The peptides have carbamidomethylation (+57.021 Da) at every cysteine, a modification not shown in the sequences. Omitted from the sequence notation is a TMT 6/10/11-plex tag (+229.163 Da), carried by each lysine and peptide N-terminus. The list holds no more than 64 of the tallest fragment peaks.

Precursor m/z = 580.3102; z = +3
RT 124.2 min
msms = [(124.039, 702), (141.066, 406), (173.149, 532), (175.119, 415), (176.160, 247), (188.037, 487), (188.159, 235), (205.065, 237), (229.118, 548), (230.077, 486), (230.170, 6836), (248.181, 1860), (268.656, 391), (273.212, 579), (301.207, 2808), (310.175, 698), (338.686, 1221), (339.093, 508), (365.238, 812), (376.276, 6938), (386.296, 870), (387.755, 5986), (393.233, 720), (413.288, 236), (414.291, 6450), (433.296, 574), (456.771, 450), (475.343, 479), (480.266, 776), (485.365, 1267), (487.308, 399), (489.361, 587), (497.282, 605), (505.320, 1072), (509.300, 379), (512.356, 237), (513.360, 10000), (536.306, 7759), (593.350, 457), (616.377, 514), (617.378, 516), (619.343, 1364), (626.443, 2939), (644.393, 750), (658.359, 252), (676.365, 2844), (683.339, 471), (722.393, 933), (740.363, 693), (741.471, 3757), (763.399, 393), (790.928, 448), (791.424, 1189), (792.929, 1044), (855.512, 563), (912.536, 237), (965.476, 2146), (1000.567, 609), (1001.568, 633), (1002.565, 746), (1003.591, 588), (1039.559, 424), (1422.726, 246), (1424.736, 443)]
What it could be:
- ALVIDNGSGM(ox)CK | very high, 99%
Molecular formula: C67[13C]8H129N17[15N]2O23S2; Calculated mass: 1737.9159 Da; Mass error: -4.1 ppm; Explained intensity: 65%; Bonds covered: 11 of 11; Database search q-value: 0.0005; Protein: Actin, cytoplasmic 2 (ACTG1, P63261); Protein's organism: Homo sapiens; Precursor neutral mass: 1737.909 Da; Order not shown by the fragments: none
Ions assigned: 205.07 internal-GM(ox), 229.12 internal-ID, 230.08 internal-DN, 230.17 tag ion, 268.66 y2(2+), 273.21 a1, 301.21 b1, 376.28 y1, 386.30 a2, 414.29 b2, 485.37 a3, 513.36 b3, 536.31 y2, 619.34 y3-CH4SO, 626.44 b4, 676.37 y4-CH4SO, 683.34 y3, 740.36 y4, 741.47 b5, 763.40 y5-CH4SO, 855.51 b6, 912.54 b7, 1039.56 b9-NH3

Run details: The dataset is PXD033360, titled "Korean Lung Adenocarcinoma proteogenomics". The sample was taken from Homo sapiens. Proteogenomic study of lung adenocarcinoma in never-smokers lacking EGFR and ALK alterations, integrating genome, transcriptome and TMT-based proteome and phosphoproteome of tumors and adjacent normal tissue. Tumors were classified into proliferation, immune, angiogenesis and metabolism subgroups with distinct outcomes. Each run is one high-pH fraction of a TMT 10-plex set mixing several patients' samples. Experimental condition: material: lung tissue; clinical group: never-smoker lung adenocarcinoma without EGFR or ALK alteration; extract: tryptic peptides, high-pH reversed-phase fraction, global proteome; fraction: 10. The peptides come from proteins digested with trypsin. MS2 spectra: HCD, acquired on Q Exactive.